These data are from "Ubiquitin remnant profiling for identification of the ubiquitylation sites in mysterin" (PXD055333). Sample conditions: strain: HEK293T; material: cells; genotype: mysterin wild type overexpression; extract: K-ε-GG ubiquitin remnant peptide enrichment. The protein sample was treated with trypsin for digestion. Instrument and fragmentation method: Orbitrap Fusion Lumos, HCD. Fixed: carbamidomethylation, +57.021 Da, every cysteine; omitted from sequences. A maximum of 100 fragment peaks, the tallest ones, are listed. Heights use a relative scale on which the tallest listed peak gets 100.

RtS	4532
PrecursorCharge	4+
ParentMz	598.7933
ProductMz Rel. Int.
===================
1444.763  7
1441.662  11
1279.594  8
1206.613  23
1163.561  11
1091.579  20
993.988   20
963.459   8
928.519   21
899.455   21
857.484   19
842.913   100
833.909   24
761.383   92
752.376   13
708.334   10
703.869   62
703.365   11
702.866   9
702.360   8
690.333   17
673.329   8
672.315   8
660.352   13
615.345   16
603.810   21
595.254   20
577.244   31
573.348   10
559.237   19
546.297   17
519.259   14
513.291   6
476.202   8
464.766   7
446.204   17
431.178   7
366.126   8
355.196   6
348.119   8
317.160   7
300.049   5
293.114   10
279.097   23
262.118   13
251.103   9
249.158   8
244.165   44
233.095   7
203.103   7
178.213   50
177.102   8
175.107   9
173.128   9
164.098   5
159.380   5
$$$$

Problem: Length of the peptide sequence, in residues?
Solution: A total of 20 residues.

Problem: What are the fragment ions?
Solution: 244.165 y2 +PK; 615.345 y5 +KNE; 857.484 y6 +K[GG]; 928.519 y7 +A; 464.766 y7 2+; 1091.579 y8 +Y; 546.297 y8 2+; 1206.613 y9 +D; 603.810 y9 2+; 660.352 y10 2+ +L; 703.869 y11 2+ +S; 761.383 y12 2+ +D; 842.913 y13 2+ +Y; 899.455 y14 2+ +I; 203.103 b2 +TT; 595.254 b6; 708.334 b7 +I; 355.196 y3-H2O; 752.376 y12-H2O 2+; 833.909 y13-H2O 2+; 446.204 b5-H2O; 577.244 b6-H2O; 690.333 b7-H2O; 175.107 a2; 251.103 internal YD-CO; 262.118 internal GFG; 279.097 internal YD; 431.178 internal DSLD

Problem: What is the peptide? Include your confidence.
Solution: TTGFGMIYDSLDYAK[GG]KNEPK
Probability correct: 95%

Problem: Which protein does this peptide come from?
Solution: Small ribosomal subunit protein eS24 (RPS24, P62847), residues 69 to 88.

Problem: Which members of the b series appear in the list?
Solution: b2, b6 and b7.

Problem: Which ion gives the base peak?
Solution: m/z 842.913 corresponds to y13 2+, i.e. the last 13 residues (YDSLDYAKKNEPK), charge 2+.

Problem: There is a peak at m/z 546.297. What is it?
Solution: The signal at m/z 546.297 is annotated y8 2+: the last 8 residues (YAKKNEPK), charge 2+.